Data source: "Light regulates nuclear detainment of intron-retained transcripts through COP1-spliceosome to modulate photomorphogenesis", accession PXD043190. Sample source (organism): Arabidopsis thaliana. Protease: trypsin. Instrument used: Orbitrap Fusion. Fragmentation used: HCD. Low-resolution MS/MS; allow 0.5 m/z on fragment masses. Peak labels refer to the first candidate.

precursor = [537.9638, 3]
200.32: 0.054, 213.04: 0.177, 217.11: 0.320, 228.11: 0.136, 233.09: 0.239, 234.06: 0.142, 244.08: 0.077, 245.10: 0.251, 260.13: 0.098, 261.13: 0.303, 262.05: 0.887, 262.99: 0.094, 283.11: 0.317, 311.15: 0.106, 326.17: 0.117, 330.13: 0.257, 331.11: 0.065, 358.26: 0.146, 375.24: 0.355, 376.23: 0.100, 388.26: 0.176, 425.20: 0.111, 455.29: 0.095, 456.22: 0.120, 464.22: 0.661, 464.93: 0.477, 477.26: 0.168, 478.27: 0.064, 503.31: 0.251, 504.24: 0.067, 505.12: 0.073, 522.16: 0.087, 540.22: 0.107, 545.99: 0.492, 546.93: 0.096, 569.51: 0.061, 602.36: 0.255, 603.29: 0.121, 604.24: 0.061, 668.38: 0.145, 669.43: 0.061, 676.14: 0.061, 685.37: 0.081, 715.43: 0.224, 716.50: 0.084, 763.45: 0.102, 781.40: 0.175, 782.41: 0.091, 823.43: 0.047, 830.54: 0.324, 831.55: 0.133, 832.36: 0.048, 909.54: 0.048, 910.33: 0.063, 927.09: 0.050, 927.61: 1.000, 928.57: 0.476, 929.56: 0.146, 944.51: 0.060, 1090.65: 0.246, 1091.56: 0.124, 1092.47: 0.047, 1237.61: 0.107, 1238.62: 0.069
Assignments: 260.13 -> y2 +IK, 388.26 -> y3 +K, 503.31 -> y4 +D, 602.36 -> y5 +V, 715.43 -> y6 +L, 830.54 -> y7 +D, 927.61 -> y8 +P, 464.22 -> y8^2, 1090.65 -> y9 +Y, 545.99 -> y9^2, 1237.61 -> y10 +F, 676.14 -> y11^2 +I, 262.05 -> b2 +FN, 375.24 -> b3 +I, 522.16 -> b4 +F, 685.37 -> b5 +Y, 909.54 -> y8-H2O, 455.29 -> y8-H2O^2, 244.08 -> b2-H2O, 245.10 -> b2-NH3, 358.26 -> y6^2 or b3-NH3, 376.23 -> b3 iso1, 603.29 -> y5 iso1, 716.50 -> y6 iso1, 831.55 -> y7 iso1, 928.57 -> y8 iso1, 1238.62 -> y10 iso1
Candidate: FNIFYPDLVDKIK
P(correct): 0.99
Not ruled out: none
Modifications: none
Chemical formula: C79H118N16O20
Error: -0.8 ppm
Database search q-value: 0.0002
Observed mass: 1610.870 Da
Order taken from the database: F1-N2, I12-K13